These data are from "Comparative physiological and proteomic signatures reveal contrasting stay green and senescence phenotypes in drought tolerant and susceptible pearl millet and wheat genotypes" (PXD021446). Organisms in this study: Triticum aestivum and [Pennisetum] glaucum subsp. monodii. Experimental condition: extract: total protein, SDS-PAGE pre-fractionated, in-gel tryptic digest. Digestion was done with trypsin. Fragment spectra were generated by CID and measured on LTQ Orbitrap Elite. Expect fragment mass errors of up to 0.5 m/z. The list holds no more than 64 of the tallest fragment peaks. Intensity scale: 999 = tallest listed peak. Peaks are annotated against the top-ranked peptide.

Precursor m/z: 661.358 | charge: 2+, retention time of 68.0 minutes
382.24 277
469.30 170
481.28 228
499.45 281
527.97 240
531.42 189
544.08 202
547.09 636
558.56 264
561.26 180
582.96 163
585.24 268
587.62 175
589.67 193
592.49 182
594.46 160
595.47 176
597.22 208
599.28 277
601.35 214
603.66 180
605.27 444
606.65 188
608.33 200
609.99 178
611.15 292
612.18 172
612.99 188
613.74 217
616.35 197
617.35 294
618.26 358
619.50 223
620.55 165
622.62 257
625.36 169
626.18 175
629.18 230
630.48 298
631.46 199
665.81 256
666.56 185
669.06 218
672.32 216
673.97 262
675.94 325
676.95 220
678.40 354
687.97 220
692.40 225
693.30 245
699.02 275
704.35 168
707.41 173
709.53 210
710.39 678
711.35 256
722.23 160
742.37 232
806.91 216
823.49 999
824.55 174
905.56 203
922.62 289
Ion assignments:
382.24	b5-18
481.28	b6-18
499.45	b6
547.09	y4
594.46	b7-18
618.26	y11^2
710.39	y5
711.35	y5 iso1
823.49	y6
824.55	y6 iso1
922.62	y7
Top candidate: SLGAAVIYNK(+43.01)DK
Confidence in the match: weak, 60%
Alternatives: SLGAAVIYNKDK(+43.01), very weak, 30%
The doubt is over which residue is modified.